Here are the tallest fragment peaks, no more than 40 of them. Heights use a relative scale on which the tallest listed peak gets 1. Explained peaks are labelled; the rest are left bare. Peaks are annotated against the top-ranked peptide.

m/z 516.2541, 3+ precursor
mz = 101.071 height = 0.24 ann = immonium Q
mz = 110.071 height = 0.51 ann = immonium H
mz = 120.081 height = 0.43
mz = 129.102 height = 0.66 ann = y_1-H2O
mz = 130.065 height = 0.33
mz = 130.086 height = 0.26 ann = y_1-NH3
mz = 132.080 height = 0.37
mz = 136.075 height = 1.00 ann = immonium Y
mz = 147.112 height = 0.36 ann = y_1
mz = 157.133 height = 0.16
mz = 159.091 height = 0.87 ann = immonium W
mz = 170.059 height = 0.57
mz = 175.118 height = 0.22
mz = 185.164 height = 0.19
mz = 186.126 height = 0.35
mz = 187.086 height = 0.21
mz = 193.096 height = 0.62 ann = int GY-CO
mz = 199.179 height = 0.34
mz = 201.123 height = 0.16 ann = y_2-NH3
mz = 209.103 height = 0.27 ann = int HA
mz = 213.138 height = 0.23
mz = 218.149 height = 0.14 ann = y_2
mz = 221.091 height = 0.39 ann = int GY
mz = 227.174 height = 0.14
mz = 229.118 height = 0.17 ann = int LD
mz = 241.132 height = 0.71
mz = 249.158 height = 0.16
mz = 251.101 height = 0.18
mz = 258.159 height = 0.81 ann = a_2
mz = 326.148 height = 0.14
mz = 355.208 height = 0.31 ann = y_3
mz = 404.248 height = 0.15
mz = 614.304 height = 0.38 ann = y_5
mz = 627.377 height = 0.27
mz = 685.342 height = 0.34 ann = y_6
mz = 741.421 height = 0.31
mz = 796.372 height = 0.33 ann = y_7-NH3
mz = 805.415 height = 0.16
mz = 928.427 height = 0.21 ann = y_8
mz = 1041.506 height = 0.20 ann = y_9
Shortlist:
1. WVGYLDQAMQHAK 0.99
Chemical formula: C70H103N19O19S

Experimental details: Enzymatic digestion was performed using trypsin. Instrument used: Q Exactive. The peak lists were processed by MaxQuant, which moves fragments of known charge to their 1+ m/z.